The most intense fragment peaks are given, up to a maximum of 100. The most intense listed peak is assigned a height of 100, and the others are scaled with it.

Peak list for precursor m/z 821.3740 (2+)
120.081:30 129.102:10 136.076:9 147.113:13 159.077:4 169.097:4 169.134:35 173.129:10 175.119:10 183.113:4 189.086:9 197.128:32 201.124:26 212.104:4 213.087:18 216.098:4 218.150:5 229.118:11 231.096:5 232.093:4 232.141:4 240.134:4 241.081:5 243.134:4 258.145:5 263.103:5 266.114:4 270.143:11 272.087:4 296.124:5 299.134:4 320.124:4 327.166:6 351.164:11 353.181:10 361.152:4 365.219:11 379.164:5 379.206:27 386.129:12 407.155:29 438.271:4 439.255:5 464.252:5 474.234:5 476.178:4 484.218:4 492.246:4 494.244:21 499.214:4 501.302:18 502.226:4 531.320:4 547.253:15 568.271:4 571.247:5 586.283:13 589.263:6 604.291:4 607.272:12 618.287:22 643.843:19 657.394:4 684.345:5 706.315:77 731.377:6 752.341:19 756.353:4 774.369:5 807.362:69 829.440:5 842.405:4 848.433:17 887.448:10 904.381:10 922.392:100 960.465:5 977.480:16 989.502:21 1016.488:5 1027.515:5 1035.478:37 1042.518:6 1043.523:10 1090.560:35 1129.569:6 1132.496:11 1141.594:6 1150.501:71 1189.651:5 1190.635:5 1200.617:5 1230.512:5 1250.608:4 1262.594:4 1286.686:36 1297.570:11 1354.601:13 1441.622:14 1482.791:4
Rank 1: LSSGFDIDTPDDFGR
Est. probability: 99%
Alternatives: none found
Modifications: none | Chemical formula: C71H104N18O27 | Share of listed intensity explained: 51% | Protein match: Serine/threonine-protein phosphatase 6 regulatory ankyrin repeat subunit A (ANKRD28, O15084) | Location: 392-406 | Neutral mass: 1640.733 Da
What each peak is:
175.119: y1+
232.141: y2+
379.206: y3+
706.315: y6+
807.362: y7+
922.392: y8+
1035.478: y9+
1150.501: y10+
1297.570: y11+
1354.601: y12+
1441.622: y13+
201.124: b2+
492.246: b5+
607.272: b6+
904.381: y8-H2O+
1132.496: y10-H2O+
183.113: b2-H2O+
270.143: b3-H2O+
327.166: b4-H2O+
474.234: b5-H2O+
589.263: b6-H2O+
173.129: a2+
464.252: a5+
213.087: int. PD
229.118: int. DI
232.093: int. SSG
263.103: int. FD
320.124: int. GFD
379.164: int. SSGF
407.155: int. SGFD
120.081: immonium F

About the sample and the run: Source organism: Homo sapiens. Experimental condition: run type: fraction series; strain: Hep3B; material: cells; health: hepatocellular carcinoma; method: Q Exactive, data-dependent LC-MS/MS; fraction: fraction 1. Precursor fragmentation: HCD.